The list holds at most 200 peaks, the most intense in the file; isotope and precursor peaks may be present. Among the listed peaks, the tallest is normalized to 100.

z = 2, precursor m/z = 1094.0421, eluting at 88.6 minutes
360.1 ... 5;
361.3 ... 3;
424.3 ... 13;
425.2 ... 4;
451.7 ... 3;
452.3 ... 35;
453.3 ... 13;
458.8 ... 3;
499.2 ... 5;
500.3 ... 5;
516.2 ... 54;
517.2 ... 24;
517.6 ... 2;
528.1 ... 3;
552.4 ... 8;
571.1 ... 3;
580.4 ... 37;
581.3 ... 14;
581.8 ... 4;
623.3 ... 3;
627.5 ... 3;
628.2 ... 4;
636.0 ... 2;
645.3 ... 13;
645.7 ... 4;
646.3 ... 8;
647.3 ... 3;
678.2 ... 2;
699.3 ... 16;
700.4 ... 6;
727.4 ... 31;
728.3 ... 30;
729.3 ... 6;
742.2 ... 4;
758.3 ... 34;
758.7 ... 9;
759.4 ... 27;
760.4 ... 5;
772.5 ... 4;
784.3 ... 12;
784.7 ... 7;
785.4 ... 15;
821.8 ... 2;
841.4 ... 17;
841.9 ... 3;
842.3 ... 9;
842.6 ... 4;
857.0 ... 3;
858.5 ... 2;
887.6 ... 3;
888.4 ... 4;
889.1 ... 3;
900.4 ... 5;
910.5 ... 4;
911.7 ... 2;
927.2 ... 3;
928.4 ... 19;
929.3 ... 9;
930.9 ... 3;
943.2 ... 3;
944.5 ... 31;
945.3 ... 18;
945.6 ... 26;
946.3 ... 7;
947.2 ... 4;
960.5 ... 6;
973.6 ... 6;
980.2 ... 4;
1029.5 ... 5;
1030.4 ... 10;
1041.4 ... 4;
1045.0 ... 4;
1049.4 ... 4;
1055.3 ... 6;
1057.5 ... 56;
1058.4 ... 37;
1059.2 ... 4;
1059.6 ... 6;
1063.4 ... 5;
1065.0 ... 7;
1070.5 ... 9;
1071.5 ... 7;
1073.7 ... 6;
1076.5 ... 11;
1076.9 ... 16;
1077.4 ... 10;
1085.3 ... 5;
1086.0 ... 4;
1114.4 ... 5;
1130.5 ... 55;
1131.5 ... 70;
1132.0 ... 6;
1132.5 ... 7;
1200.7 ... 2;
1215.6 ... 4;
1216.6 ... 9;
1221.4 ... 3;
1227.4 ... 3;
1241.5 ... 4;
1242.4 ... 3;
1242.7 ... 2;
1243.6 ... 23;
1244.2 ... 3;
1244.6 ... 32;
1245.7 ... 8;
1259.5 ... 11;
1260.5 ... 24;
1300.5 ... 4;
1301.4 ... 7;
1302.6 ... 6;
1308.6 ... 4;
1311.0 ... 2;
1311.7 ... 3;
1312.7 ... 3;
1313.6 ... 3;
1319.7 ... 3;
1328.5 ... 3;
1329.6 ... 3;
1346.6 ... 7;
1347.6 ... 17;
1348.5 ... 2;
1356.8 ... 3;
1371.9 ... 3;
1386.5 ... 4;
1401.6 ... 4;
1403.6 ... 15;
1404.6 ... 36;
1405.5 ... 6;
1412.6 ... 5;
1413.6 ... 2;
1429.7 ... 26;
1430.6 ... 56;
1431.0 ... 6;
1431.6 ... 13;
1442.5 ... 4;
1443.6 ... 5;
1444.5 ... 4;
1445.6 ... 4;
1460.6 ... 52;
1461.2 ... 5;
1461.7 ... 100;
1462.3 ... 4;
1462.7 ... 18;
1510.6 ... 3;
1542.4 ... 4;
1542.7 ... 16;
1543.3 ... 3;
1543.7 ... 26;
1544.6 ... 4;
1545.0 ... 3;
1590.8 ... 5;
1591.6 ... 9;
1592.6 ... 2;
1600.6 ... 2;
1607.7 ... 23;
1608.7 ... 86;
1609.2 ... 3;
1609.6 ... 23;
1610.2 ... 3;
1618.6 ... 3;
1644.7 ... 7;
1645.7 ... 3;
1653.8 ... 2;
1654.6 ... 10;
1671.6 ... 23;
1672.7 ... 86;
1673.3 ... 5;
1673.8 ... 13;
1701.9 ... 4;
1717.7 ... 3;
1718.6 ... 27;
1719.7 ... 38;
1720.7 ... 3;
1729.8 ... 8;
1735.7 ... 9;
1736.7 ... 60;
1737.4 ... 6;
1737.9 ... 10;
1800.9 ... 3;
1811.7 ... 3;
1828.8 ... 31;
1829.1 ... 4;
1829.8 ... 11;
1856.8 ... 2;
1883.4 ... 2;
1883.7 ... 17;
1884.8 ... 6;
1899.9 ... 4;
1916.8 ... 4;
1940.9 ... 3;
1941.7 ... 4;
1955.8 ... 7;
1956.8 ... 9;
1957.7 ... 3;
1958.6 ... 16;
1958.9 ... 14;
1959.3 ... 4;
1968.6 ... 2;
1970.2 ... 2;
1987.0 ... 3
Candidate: [TMTpro]-FQFGGSEWGELEGVANR
Confidence: 0.99
Not ruled out: none close
Modifications: a TMTpro tag on the N-terminus
Molecular formula: C92[13C]7H144N24[15N]2O30
Mass error: -0.9 ppm
Bond coverage: 13 of 16
Peaks accounted for: 360.1 y3; 516.2 y5; 645.3 y6; 758.3 y7; 944.5 y9; 1130.5 y10; 1259.5 y11; 1346.6 y12; 1403.6 y13; 1460.6 y14; 1607.7 y15; 1735.7 y16; 452.3 b1; 580.4 b2; 727.4 b3; 784.3 b4; 841.4 b5; 928.4 b6; 1057.5 b7; 1243.6 b8; 1300.5 b9; 1429.7 b10; 1542.7 b11; 1671.6 b12; 1329.6 y12-NH3; 1443.6 y14-NH3; 910.5 b6-H2O; 1412.6 b10-NH3; 1653.8 b12-H2O; 424.3 a1; 552.4 a2; 699.3 a3; 900.4 a6; 453.3 b1+i; 517.2 y5+i; 581.3 b2+i; 929.3 b6+i; 1058.4 b7+i; 1413.6 b10-NH3+i; 1444.5 y14-NH3+i

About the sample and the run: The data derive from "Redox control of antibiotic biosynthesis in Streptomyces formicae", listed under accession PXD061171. Origin (species): Streptomyces formicae. Biomass from SFM agar (5 days, cellophane) lysed in SDS, chloroform/methanol precipitation, trypsin digestion in SDC, TMT16plex labelling, pooled, high-pH reversed-phase fractionation, LC-MS/MS on Orbitrap Eclipse. The sample: material: whole-cell biomass; medium: SFM agar; time: 5 days growth. enzyme=trypsin. Run on Orbitrap Eclipse, fragmented with CID. Low-resolution MS/MS; allow 0.5 m/z on fragment masses.